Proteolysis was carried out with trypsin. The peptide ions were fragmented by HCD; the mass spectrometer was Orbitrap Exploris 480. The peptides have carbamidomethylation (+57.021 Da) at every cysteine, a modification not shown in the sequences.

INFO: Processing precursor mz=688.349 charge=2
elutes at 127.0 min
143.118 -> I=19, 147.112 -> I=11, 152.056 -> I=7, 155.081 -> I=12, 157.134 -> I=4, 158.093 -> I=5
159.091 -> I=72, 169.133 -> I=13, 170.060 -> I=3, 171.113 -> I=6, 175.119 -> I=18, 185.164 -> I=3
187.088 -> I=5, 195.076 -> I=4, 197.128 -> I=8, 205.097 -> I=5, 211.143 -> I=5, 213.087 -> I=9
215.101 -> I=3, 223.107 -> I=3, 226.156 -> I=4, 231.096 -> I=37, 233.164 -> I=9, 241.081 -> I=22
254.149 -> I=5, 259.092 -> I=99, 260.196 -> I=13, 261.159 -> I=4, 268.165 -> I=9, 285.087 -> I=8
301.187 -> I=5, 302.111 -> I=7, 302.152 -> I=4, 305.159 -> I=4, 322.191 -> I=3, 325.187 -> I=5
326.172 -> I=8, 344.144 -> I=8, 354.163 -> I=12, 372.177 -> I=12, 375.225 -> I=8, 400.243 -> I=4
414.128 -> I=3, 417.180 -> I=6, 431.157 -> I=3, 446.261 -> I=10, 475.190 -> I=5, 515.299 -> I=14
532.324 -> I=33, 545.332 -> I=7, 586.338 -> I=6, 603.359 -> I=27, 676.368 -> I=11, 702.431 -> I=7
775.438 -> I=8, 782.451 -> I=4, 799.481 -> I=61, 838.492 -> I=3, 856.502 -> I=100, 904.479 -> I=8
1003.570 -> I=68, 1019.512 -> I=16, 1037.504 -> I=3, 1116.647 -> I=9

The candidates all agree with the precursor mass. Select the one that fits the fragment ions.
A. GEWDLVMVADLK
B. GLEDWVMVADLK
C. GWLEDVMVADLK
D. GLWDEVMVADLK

The answer is GLWDEVMVADLK, option D.

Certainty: near certain, 99%
Peaks accounted for: 143.12 a2, 147.11 y1, 159.09 W immonium, 171.11 b2, 260.20 y2, 302.15 internal MVA, 344.14 internal DEV, 375.23 y3, 417.18 internal MVAD, 431.16 internal WDE, 446.26 y4, 545.33 y5, 676.37 y6, 775.44 y7, 904.48 y8, 1019.51 y9